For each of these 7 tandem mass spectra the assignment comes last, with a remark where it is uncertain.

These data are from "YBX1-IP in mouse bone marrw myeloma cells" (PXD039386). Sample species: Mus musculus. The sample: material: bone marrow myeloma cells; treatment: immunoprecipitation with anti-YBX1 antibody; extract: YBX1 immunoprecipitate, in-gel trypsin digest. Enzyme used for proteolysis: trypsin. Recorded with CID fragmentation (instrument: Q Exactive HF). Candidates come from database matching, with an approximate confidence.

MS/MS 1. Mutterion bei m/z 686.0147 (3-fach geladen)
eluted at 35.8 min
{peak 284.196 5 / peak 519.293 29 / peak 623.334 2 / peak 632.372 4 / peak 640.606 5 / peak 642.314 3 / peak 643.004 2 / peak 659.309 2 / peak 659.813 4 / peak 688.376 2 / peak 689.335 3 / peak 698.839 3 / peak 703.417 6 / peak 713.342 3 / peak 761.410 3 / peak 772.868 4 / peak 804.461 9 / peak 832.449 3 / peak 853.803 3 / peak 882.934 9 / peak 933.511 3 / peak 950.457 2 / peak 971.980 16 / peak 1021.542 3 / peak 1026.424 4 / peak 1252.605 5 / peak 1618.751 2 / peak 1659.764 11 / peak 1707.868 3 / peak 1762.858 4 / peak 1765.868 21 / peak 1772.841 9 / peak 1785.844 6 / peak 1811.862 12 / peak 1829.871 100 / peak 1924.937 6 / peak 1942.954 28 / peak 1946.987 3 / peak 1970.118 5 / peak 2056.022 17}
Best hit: IIGLDQVAGM(ox)SETALPGAFK + a sodium ion in place of a proton (+21.982 Da) (site open)
Reliability: high
Fragment annotation:
* 284.20 = b3
* 519.29 = y5
* 632.37 = y6
* 689.34 = y14-NH3^2
* 703.42 = y7
* 761.41 = b7
* 804.46 = y8
* 832.45 = b8
* 933.51 = y9
* 971.98 = y19^2
* 1252.61 = b12
* 1659.76 = y16
* 1762.86 = b18
* 1765.87 = y18-CH4SO
* 1772.84 = y17
* 1811.86 = y18-H2O
* 1829.87 = y18
* 1924.94 = y19-H2O
* 1942.95 = y19

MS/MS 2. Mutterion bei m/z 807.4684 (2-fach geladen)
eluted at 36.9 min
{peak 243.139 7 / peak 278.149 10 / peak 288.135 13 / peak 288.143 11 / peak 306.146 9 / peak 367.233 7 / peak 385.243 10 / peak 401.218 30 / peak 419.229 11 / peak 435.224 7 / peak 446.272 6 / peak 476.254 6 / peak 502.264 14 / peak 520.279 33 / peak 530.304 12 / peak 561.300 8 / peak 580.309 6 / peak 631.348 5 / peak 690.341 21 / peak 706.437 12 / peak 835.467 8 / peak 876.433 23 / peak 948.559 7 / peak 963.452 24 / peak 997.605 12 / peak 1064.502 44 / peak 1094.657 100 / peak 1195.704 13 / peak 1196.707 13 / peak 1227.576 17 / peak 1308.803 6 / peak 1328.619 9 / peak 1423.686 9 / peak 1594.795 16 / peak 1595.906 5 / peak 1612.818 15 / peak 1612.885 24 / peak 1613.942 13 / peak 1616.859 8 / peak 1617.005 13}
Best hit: (cam)-FTITPPSAQVVGVLK
Reliability: low
Fragment annotation:
* 278.15 = a2
* 288.14 = b2-H2O
* 306.15 = b2
* 401.22 = b3-H2O
* 419.23 = b3
* 502.26 = b4-H2O
* 520.28 = b4
* 580.31 = int(PPSAQV)
* 997.61 = y10
* 1094.66 = y11
* 1195.70 = y12
* 1196.71 = y12 isotope
* 1308.80 = y13

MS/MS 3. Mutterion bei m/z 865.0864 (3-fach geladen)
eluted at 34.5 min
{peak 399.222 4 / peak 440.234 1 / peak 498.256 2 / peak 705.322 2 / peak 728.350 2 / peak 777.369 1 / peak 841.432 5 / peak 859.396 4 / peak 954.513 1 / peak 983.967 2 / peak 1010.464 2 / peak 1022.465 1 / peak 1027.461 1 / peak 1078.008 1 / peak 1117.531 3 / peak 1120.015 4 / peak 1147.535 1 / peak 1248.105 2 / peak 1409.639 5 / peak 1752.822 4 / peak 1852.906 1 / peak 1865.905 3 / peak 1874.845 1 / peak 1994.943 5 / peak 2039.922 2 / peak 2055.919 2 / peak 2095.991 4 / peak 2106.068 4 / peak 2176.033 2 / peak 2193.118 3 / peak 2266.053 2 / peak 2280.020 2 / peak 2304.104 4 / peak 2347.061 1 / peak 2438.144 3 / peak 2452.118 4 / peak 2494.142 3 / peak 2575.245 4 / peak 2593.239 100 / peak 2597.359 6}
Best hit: PGETLTEILETPATNEQEAEHQR
Reliability: high
Fragment annotation:
* 440.23 = y3
* 498.26 = b5
* 705.32 = y12^2
* 728.35 = b7
* 841.43 = b8
* 954.51 = b9
* 1409.64 = y12
* 1752.82 = y15
* 1865.91 = y16
* 1994.94 = y17
* 2095.99 = y18
* 2593.24 = prec

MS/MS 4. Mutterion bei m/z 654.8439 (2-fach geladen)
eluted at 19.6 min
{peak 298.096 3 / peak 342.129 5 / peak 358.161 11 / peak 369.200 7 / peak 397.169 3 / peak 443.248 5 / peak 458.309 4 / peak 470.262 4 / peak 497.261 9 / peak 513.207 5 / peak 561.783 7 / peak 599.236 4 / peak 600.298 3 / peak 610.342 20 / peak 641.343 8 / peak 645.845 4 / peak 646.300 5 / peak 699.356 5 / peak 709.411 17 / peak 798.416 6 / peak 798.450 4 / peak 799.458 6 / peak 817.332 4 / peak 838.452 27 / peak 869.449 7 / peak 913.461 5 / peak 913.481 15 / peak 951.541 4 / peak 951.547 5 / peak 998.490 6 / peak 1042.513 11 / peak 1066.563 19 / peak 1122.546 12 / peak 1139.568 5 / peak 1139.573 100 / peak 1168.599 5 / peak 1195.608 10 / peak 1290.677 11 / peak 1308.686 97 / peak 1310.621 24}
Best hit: LEDLEVIQH(cam)R
Reliability: moderate
Fragment annotation:
* 358.16 = b3
* 369.20 = y2
* 470.26 = int(EVIQ)
* 497.26 = y3
* 610.34 = y4
* 645.85 = prec-H2O^2
* 699.36 = b6
* 709.41 = y5
* 838.45 = y6
* 951.54 = y7
* 1066.56 = y8
* 1195.61 = y9
* 1308.69 = prec

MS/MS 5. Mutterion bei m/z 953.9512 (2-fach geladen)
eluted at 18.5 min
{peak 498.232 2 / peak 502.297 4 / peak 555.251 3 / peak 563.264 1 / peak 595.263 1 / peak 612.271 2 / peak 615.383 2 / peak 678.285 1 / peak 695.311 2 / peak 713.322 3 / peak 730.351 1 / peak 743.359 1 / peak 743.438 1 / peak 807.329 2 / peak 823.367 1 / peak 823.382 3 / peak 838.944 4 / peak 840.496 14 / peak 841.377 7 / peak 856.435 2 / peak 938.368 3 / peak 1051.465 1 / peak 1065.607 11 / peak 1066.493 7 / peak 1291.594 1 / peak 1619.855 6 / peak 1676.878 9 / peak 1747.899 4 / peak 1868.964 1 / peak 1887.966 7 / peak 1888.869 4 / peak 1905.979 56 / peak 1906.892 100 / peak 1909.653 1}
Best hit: no reliable match

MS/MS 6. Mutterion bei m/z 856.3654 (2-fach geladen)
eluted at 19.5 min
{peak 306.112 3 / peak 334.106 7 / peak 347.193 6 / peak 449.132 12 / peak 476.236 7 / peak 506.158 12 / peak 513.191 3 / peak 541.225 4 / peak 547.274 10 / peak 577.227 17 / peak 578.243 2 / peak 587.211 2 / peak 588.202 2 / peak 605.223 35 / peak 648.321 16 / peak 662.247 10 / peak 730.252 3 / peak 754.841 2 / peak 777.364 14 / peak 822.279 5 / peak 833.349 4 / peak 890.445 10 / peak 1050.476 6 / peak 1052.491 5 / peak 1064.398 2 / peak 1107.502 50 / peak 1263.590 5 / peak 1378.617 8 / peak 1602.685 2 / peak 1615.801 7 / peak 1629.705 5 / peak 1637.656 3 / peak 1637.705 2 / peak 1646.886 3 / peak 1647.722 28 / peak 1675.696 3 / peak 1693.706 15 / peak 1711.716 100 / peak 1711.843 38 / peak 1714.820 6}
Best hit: (cam)-M(ox)EDGVGC(cam)LETAEEAK
Reliability: low
Other possibilities: M(ox)E(cam)DGVGC(cam)LETAEEAK, very low
These differ only in where the modification sits.
Fragment annotation under the best match:
* 306.11 = a2
* 334.11 = b2
* 347.19 = y3
* 449.13 = b3
* 476.24 = y4
* 506.16 = b4
* 541.23 = b5-CH4SO
* 547.27 = y5
* 577.23 = a5
* 587.21 = b5-H2O
* 605.22 = b5
* 648.32 = y6
* 662.25 = b6
* 777.36 = y7
* 822.28 = b7
* 890.45 = y8
* 1050.48 = y9
* 1064.40 = b9
* 1107.50 = y10
* 1263.59 = y12
* 1378.62 = y13
* 1711.72 = prec

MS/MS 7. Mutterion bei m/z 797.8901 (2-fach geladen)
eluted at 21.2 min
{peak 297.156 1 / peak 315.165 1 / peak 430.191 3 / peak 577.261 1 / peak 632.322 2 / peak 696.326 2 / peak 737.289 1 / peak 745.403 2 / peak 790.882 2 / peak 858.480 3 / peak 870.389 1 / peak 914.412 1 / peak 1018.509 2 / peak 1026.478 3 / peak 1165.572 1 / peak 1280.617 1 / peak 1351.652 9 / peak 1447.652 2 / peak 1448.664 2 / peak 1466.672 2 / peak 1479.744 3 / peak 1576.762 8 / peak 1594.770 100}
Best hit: DKADFC(cam)IIH(cam)YAGK
Reliability: moderate
Fragment annotation:
* 297.16 = b3-H2O
* 315.17 = b3
* 430.19 = b4
* 577.26 = b5
* 632.32 = y5
* 696.33 = b11^2
* 737.29 = b6
* 745.40 = y6
* 858.48 = y7
* 1018.51 = y8
* 1165.57 = y9
* 1280.62 = y10
* 1351.65 = y11
* 1448.66 = b12
* 1479.74 = y12
* 1594.77 = prec